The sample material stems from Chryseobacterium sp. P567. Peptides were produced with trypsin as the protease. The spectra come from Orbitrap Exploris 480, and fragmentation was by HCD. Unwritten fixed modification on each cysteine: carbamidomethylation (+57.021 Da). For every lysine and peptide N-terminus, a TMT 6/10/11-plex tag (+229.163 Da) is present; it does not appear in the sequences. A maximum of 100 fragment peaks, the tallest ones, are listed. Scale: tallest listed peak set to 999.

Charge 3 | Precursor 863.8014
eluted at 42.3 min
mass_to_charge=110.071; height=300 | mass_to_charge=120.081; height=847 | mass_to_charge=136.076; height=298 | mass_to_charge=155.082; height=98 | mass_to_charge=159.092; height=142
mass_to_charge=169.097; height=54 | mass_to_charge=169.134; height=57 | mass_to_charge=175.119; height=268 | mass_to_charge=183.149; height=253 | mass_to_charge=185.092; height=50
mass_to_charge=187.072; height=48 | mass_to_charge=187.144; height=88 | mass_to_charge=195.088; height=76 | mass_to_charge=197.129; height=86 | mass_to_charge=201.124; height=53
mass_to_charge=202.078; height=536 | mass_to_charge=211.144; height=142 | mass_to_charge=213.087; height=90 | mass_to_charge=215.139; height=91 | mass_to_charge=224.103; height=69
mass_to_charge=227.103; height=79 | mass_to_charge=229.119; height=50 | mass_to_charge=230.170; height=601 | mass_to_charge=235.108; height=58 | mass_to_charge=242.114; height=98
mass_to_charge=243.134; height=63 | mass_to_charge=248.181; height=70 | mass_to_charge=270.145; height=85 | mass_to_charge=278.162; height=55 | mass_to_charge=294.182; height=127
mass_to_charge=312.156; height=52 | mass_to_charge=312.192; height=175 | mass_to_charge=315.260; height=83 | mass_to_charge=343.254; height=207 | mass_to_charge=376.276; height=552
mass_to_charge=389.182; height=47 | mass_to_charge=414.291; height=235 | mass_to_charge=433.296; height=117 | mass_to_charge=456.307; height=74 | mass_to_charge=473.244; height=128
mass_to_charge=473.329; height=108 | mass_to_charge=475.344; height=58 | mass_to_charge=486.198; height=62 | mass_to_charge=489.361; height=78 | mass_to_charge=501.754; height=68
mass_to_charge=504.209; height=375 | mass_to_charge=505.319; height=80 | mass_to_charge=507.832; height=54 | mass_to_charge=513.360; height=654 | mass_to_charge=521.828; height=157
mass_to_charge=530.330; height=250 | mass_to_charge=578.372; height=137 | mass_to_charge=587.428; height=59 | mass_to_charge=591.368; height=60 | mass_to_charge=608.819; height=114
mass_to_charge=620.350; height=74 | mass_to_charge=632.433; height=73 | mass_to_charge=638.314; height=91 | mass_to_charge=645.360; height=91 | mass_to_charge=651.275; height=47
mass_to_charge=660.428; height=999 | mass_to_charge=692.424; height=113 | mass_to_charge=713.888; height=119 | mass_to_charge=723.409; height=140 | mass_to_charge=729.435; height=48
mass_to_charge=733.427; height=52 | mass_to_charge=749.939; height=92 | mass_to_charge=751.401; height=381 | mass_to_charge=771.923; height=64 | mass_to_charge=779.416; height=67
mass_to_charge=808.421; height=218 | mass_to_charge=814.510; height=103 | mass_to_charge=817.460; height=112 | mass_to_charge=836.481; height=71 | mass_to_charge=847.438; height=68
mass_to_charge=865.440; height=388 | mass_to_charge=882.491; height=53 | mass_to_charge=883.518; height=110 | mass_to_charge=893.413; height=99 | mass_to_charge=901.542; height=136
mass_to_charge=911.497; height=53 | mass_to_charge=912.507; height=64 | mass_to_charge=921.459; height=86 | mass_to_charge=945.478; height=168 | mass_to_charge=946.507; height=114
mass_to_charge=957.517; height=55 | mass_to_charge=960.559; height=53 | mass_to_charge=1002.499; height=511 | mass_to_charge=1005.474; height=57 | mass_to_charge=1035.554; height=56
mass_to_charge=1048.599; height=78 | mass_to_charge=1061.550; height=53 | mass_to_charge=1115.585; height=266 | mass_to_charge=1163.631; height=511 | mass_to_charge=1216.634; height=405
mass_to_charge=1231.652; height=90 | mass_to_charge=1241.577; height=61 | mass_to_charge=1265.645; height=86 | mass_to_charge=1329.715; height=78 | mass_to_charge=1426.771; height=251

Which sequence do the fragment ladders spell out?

The precursor at m/z 863.8014 with charge 3+ has a neutral mass of 2588.382 Da.

From a start of water plus a proton (19.018), the y ions read from the C-terminal end:
y1 175.119: +156.101 = R
y? 530.330: +355.211 = an unresolved gap
y? 645.360: +115.030 = D
y? 808.421: +163.061 = Y
y? 945.478: +137.057 = H
y? 1002.499: +57.021 = G
y? 1115.585: +113.086 = L/I
y? 1216.634: +101.049 = T
y? 1329.715: +113.081 = L/I
y? 1426.771: +97.056 = P
End of the y ladder to MH+: 1162.62 = an unresolved gap

Reading the b ions from the N-terminus, with a proton (1.007) as the start:
b1 343.254: +342.247 = L/I with the terminal +229.16
b2 414.291: +71.037 = A
b3 513.360: +99.069 = V
b4 660.428: +147.068 = F
b6 814.510: +154.082 = a gap that may be G + P (this step gives no order)
b7 901.542: +87.032 = S
b8 1048.599: +147.057 = F
b9 1163.631: +115.032 = D

From these steps alone: LAVF<154.082>SFDPLTLGHYD<355.211>R. Each L may be isoleucine.

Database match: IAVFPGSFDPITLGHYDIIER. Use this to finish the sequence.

- PG: calculated 154.074, observed 154.082
- IIE: calculated 355.211, observed 355.211
Total: 2588.384 Da calculated, 2588.382 Da from the precursor.

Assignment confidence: 99%
Assigned peaks: 110.071 -> imm H | 120.081 -> imm F | 136.076 -> imm Y | 155.082 -> int. PG | 175.119 -> y1 | 183.149 -> int. PI-CO | 185.092 -> int. DP-CO | 187.144 -> int. IT-CO | 195.088 -> int. GH | 197.129 -> int. IT-H2O | 201.124 -> int. DI-CO | 211.144 -> int. PI | 213.087 -> int. DP | 215.139 -> int. IT | 224.103 -> int. PGS-H2O | 229.119 -> int. DI | 230.170 -> tag ion | 235.108 -> int. SF | 242.114 -> int. PGS | 243.134 -> int. IE | 294.182 -> int. PIT-H2O | 312.192 -> int. PIT | 315.260 -> a1 | 343.254 -> b1 | 389.182 -> int. FPGS | 414.291 -> b2 | 473.244 -> y7^2+ | 501.754 -> y8^2+ | 504.209 -> int. PGSFD | 513.360 -> b3 | 530.330 -> y4 | 608.819 -> y10^2+ | 632.433 -> a4 | 645.360 -> y5 | 660.428 -> b4 | 713.888 -> y12^2+ | 808.421 -> y6 | 814.510 -> b6 | 882.491 -> b15-H2O^2+ | 883.518 -> b7-H2O | 901.542 -> b7 | 945.478 -> y7 | 1002.499 -> y8 | 1048.599 -> b8 | 1115.585 -> y9 | 1163.631 -> b9 | 1216.634 -> y10 | 1329.715 -> y11 | 1426.771 -> y12